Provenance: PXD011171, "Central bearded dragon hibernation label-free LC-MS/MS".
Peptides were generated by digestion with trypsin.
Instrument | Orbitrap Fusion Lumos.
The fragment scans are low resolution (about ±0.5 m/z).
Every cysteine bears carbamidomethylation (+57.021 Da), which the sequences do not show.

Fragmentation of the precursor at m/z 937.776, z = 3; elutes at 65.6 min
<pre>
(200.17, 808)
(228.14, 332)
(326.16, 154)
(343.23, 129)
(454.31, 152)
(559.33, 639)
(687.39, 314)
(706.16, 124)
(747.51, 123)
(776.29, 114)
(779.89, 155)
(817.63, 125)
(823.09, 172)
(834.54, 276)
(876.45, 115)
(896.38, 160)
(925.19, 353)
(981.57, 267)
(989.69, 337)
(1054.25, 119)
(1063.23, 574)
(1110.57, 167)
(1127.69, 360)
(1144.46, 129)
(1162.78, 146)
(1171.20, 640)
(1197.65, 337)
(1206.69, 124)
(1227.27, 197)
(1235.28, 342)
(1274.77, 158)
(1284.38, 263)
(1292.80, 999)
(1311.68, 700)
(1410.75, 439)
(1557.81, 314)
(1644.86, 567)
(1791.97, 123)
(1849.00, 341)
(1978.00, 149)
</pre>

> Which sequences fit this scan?
1) NIDQSEFEGFSFVNSEFFKPEVKS: confident, 99%

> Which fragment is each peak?
559.33 y5, 687.39 y6, 834.54 y7, 981.57 y8, 1110.57 y9, 1197.65 y10, 1311.68 y11, 1410.75 y12, 706.16 y12^2+, 1557.81 y13, 779.89 y13^2+, 1644.86 y14, 823.09 y14^2+, 1791.97 y15, 896.38 y15^2+, 1849.00 y16, 925.19 y16^2+, 1978.00 y17, 1127.69 y19^2+, 1171.20 y20^2+, 1235.28 y21^2+, 1292.80 y22^2+, 228.14 b2, 343.23 b3, 1162.78 y20-NH3^2+, 326.16 b3-NH3, 454.31 b4-NH3, 200.17 a2, 989.69 y17^2+ or b17^2+, 1054.25 y18-H2O^2+ or b18-H2O^2+, 1063.23 y18^2+ or b18^2+